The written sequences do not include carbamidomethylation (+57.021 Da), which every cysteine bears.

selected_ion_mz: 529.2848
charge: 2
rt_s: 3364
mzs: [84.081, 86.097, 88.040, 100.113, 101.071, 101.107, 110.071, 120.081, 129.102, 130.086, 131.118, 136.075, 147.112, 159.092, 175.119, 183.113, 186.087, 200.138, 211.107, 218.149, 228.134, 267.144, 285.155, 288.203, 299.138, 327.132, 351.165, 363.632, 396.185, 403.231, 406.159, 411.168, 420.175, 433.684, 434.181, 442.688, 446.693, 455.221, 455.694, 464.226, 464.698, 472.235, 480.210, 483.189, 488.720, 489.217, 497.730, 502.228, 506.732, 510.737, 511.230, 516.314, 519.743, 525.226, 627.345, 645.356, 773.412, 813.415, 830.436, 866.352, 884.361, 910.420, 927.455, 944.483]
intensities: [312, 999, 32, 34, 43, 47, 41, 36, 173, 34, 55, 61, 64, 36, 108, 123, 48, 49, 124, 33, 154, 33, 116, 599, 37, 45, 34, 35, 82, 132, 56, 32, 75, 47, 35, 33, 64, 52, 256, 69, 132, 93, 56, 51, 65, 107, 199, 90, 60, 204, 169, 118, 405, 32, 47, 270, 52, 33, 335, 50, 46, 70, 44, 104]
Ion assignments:
  86.097 Imm-L/I
  88.040 Imm-D
  101.071 Imm-Q
  175.119 y_1
  186.087 GQ internal
  200.138 a_2
  211.107 b_2-17
  228.134 b_2
  267.144 b_3-18
  285.155 b_3
  288.203 y_2
  396.185 b_4-17
  403.231 y_3
  464.226 y_8-17^2+
  516.314 y_4
  525.226 b_5-17
  627.345 y_5-18
  645.356 y_5
  773.412 y_6
  813.415 y_7-17
  830.436 y_7
  927.455 y_8-17
  944.483 y_8
Putative IDs:
1. LNGQEIDLR (confident)
Mods: none; Molecular formula: C44H76N14O16; Theoretical neutral mass: 1056.5564 Da; Explained intensity: 50%; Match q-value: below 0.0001; From protein: Threonine--tRNA ligase (thrS, A0ABM5LZS5); Organism: Bacillus atrophaeus; Precursor neutral mass: 1056.555 Da

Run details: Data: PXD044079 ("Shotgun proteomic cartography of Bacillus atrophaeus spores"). Species: Bacillus atrophaeus ATCC 9372. Conditions of this sample: strain: ATCC 9372; material: spores; extract: SDS-PAGE single band, trypsin digest. Enzymatic digestion was performed using trypsin. The measurements were made on Q Exactive HF.